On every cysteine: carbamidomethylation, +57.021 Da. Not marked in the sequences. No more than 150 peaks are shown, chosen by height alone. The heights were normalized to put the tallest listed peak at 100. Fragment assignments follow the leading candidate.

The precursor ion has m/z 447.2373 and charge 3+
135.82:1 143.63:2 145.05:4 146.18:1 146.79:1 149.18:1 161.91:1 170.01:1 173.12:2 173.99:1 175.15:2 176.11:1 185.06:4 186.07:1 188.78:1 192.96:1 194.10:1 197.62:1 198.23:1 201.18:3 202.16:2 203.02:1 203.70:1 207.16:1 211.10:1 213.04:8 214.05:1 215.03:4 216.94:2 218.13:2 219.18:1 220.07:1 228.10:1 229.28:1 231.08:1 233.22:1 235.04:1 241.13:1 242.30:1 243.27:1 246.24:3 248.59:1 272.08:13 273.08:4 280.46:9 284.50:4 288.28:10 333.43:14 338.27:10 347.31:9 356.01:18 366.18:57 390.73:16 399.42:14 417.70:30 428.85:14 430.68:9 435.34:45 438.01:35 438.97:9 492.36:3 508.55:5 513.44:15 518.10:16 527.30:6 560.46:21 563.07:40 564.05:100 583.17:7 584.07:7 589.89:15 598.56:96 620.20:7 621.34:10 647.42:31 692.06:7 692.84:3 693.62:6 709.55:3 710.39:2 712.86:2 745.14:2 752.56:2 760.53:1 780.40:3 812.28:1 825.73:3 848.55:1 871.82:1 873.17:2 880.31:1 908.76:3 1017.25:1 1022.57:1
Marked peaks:
- 175.15: y1
- 288.28: y2
- 560.46: y4
- 647.42: y5
- 513.44: y8²⁺
- 563.07: y9²⁺
- 598.56: y10²⁺
- 693.62: b7
- 347.31: b7²⁺
- 780.40: b8
- 390.73: b8²⁺
- 338.27: b7-H2O²⁺
- 518.10: b10-H2O²⁺
- 399.42: y3-H2O or y10³⁺
Interpretation: GSAVHQLSE[+14.0157]ELR (confidence 80%); else GSAVHQLSEE[+14.0157]LR (confidence 5%)
The site of the modification is ambiguous.
Organism: Homo sapiens

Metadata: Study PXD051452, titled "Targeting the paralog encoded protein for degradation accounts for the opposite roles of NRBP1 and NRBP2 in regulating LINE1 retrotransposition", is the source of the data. The sample material stems from Homo sapiens. The sample: strain: MCF-7; material: cells; extract: immunoprecipitate, in-gel trypsin digest. Proteolytic enzyme: trypsin. Fragment tolerance: 0.5 m/z.